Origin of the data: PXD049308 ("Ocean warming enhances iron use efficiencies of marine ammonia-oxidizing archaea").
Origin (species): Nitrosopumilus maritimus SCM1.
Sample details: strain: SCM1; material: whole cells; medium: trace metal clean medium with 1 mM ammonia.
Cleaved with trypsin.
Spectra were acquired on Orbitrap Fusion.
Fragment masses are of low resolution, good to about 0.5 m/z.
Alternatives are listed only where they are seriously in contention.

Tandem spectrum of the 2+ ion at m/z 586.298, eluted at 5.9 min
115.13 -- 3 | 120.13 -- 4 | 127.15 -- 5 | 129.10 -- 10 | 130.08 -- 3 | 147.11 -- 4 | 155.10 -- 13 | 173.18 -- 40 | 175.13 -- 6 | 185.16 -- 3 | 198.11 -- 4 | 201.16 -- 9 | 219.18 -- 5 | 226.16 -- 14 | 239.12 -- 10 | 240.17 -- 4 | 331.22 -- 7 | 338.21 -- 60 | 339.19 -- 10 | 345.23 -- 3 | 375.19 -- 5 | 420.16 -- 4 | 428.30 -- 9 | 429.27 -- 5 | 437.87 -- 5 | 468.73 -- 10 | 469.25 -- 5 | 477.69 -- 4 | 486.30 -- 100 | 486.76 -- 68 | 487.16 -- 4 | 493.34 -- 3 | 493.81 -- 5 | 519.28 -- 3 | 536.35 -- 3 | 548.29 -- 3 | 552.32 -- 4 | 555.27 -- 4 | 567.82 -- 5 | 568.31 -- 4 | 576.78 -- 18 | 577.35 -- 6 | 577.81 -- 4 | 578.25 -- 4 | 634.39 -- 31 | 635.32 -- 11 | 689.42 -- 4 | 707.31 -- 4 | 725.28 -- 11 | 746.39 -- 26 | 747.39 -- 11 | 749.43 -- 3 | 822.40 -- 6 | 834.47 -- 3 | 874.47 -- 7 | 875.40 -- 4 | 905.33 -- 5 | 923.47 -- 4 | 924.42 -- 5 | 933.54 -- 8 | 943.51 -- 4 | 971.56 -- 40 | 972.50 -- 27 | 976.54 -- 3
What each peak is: y1 +R at 175.13, y2 +Y at 338.21, y4 +VD at 552.32, y5 +H at 689.42, y5^2 at 345.23, y6 +G at 746.39, y7 +Q at 874.47, y7^2 at 437.87, y8 +P at 971.56, y8^2 at 486.30, b2 +TV at 201.16, b8 at 834.47, a2 at 173.18, precursor-H2O^2 at 577.35, y6 iso1 at 747.39, y7 iso1 at 875.40, y8 iso1 at 972.50
Plausible peptides:
1. TVPQGHVDYR [0.99]
Modifications: none
Chemical formula: C51H78N16O16
Calculated monoisotopic mass: 1170.5782 Da
Share of listed intensity explained: 50%
Bond coverage: 7 of 9
Measured neutral mass: 1170.581 Da
Order not shown by the fragments: T1-V2, V7-D8